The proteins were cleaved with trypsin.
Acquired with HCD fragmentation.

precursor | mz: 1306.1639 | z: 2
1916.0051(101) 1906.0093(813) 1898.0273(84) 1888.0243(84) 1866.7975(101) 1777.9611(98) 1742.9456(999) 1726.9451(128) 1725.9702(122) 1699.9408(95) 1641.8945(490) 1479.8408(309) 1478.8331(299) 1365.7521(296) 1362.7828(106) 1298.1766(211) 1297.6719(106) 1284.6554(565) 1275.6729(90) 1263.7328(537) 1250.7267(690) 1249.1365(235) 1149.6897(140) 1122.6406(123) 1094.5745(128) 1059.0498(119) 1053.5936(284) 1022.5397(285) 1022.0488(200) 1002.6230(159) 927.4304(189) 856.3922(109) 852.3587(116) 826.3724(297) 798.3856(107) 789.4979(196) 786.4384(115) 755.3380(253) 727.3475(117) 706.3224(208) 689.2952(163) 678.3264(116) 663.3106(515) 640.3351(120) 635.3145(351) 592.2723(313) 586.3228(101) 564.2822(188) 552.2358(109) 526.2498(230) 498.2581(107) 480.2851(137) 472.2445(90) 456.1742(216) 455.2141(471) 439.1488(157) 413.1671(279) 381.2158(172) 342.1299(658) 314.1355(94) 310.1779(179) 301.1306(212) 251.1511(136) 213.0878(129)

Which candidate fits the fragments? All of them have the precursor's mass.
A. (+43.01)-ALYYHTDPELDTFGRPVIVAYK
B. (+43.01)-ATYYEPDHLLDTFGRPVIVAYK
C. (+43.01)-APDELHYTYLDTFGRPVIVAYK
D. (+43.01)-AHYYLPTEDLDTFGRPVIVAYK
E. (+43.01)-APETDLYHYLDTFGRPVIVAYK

The answer is (+43.01)-APDELHYTYLDTFGRPVIVAYK, option C. Matches (b and y ions) = 10 for A, 10 for B, 16 for C, 10 for D and 11 for E.

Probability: 0.99
Annotation:
310.1779 → y2
342.1299 → PDE internal
381.2158 → y3
455.2141 → PDEL internal
456.1742 → b4
480.2851 → y4
592.2723 → PDELH internal
678.3264 → a6
706.3224 → b6
755.3380 → PDELHY internal
789.4979 → y7
1002.6230 → y9
1022.0488 → y17^2
1149.6897 → y10
1249.1365 → y21^2
1250.7267 → y11
1297.6719 → prec-NH3^2
1298.1766 → prec-NH3^2+i
1365.7521 → y12
1478.8331 → y13
1479.8408 → y13+i
1641.8945 → y14
1742.9456 → y15
1888.0243 → y16-H2O
1906.0093 → y16